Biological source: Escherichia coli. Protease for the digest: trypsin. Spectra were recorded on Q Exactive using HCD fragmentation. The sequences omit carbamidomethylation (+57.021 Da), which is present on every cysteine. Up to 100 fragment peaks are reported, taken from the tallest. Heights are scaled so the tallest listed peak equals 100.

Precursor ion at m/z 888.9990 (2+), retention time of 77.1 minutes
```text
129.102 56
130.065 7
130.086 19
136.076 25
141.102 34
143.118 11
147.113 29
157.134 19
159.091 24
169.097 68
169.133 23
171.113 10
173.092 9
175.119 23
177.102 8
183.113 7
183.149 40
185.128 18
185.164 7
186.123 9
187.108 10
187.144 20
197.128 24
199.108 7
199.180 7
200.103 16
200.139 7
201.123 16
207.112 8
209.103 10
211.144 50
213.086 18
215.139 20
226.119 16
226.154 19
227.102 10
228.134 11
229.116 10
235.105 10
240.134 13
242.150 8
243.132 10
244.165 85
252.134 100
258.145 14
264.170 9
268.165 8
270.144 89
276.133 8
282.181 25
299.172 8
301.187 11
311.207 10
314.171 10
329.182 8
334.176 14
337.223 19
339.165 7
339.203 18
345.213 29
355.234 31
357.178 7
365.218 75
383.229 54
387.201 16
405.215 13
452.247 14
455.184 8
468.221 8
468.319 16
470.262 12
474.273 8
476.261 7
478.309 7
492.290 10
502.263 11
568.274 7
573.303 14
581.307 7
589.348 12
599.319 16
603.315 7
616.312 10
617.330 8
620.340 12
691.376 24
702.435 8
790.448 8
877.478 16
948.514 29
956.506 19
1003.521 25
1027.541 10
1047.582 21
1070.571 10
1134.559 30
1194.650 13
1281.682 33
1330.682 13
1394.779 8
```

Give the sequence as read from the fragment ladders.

Taking the precursor at m/z 888.9990 with its charge of 2+, we get a neutral mass of 1775.983 Da.

The y series is read from the C-terminus and starts from water plus a proton (19.018):
y1 147.113: +128.095 = K
y2 244.165: +97.052 = P
y3 345.213: +101.048 = T
y5 620.340: +275.127 = a gap, perhaps F + Q, or K + M(+15.99)
y6 691.376: +71.036 = A
y7 790.448: +99.072 = V
y8 877.478: +87.030 = S
y9 948.514: +71.036 = A
y10 1047.582: +99.068 = V
y11 1194.650: +147.068 = F
y12 1281.682: +87.032 = S
y13 1394.779: +113.097 = L/I
Difference between MH+ and the last y ion: 382.21 = residues left unassigned

b series | from N-terminus | start H+ (1.007):
b2 211.144: +210.137 = a gap, perhaps L/I + P
b3 282.181: +71.037 = A
b4 383.229: +101.048 = T

What the steps support is [gap 210.137]ATLSFVASVA[gap 275.127]TPK; they leave the rest open. L is written for L/I.

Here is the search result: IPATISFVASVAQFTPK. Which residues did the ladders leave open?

IP weighs 210.137, for the gap of 210.137.
QF weighs 275.127, for the gap of 275.127.
Peptide mass: 1775.982 Da (calculated).

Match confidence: 99%
Marked peaks:
ion	m/z
y1-H2O+	129.10
y1-NH3+	130.09
y1+	147.11
a2+	183.15
b2+	211.14
y2-H2O+	226.15
int(VAS-H2O)	240.13
y2+	244.17
int(PAT-H2O)	252.13
int(VAS)	258.15
b3-H2O+	264.17
int(PAT)	270.14
b3+	282.18
int(VAQ)	299.17
int(ASVA)	329.18
int(SFV)	334.18
y3+	345.21
a4+	355.23
b4-H2O+	365.22
b4+	383.23
int(SFVA)	405.22
int(PATIS)	470.26
y4-H2O+	474.27
y5-NH3+	603.32
int(PATISF)	617.33
y5+	620.34
y6+	691.38
y7+	790.45
y8+	877.48
y9+	948.51
y10+	1047.58
y11+	1194.65
y12+	1281.68
y13+	1394.78